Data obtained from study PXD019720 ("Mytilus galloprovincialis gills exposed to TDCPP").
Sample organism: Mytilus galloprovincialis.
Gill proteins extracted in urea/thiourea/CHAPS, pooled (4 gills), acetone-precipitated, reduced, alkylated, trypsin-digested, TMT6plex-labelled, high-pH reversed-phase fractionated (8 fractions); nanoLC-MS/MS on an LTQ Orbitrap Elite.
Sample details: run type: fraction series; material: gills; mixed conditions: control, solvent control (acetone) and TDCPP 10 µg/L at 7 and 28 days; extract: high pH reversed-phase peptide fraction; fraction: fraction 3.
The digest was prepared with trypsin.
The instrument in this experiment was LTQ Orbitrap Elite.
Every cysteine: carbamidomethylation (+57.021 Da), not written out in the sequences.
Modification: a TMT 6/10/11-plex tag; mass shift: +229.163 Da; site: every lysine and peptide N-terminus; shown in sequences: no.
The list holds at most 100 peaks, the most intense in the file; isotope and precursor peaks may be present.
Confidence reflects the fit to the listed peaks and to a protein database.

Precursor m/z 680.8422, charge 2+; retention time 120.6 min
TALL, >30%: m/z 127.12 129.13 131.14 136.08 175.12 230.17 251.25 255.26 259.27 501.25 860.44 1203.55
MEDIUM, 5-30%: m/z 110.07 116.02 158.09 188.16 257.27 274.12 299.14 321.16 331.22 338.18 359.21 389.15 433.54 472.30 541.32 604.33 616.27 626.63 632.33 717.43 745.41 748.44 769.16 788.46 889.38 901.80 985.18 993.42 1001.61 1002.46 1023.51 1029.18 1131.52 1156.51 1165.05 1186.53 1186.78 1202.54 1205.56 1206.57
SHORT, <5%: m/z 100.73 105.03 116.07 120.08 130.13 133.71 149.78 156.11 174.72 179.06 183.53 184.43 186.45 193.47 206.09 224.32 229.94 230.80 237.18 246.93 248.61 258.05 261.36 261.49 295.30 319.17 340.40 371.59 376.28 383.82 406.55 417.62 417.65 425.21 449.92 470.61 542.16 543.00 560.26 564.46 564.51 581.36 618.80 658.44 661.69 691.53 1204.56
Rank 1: ELCIDYYR - 99%
Modified residues: only the fixed ones
Elemental formula: C58[13C]4H94N13[15N]O18S
Calculated mass: 1359.6696 Da
Precursor mass error: +0.2 ppm
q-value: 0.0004
Measured neutral mass: 1359.670 Da
Stretches of unproven order: none
Marked peaks: reporter 127.12 | reporter 129.13 | reporter 130.13 | reporter 131.14 | imm Y 136.08 | y_1-17 158.09 | y_1 175.12 | whole tag 230.17 | y_2-17 321.16 | a_1 331.22 | y_2 338.18 | b_1 359.21 | int. CID 389.15 | b_2 472.30 | y_3 501.25 | a_3 604.33 | y_4 616.27 | b_3 632.33 | b_4 745.41 | b_5 860.44 | y_6 889.38 | b_6 1023.51